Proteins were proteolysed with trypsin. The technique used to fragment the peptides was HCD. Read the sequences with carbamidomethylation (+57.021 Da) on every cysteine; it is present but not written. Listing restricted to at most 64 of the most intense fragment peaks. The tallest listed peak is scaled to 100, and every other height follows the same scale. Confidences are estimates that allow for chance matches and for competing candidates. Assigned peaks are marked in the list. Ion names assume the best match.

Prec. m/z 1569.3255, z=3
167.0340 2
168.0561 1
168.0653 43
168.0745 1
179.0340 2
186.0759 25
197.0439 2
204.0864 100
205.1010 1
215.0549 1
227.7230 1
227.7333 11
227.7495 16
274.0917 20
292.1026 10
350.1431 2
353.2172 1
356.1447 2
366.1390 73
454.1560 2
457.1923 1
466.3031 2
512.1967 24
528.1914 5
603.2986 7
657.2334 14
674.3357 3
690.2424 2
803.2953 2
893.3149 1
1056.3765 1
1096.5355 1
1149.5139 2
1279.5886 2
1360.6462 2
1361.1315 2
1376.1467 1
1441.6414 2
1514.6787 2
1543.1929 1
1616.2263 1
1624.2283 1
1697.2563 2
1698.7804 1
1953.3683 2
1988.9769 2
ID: none found
Neutral mass: 4704.955 Da